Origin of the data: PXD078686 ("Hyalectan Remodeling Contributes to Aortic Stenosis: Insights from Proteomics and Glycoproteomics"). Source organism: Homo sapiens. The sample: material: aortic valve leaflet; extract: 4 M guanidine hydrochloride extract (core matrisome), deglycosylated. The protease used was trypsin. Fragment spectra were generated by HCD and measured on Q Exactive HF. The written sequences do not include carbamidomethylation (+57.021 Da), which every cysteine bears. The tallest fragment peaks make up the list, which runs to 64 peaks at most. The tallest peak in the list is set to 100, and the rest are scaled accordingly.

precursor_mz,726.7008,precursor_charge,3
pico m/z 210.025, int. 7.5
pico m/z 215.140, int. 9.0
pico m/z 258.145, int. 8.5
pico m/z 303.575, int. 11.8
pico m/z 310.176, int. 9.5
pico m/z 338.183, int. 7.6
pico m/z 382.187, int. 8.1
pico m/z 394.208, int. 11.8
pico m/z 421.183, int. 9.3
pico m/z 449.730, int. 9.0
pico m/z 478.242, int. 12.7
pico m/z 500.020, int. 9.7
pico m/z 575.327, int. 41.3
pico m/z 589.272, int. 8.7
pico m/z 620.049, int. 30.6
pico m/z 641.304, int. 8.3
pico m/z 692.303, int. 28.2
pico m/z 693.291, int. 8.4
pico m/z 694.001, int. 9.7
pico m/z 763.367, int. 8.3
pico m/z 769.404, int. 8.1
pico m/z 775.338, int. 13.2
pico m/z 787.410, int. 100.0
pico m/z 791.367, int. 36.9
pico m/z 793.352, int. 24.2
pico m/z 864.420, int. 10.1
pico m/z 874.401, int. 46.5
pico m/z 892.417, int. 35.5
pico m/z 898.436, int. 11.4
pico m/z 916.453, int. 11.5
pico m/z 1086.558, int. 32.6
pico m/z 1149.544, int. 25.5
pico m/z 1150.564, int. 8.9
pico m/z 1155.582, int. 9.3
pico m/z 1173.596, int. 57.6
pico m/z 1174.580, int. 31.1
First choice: VPGHEDGVTISGLEPDHKYK
Conf.: confident
Calculated monoisotopic mass: 2177.0753 Da | Mass error: +2.4 ppm | Share of listed intensity explained: 73% | Bonds covered: 10 of 19 | Protein match: Tenascin-X (TNXB, P22105) | Order not fixed by the main ion series: V1-G7, P15-D16, H17-K18, Y19-K20
Interpreted peaks:
310.18: y2
575.33: y4
787.41: y6
394.21: y6^2
916.45: y7
1086.56: y9
1173.60: y10
692.30: b7
791.37: b8
892.42: b9
1149.54: b12
769.40: y6-H2O
898.44: y7-H2O
1155.58: y10-H2O
874.40: b9-H2O
864.42: a9
215.14: internal-TI
258.15: internal-GVT
421.18: internal-PGHE
478.24: internal-PDHK
641.30: internal-PDHKY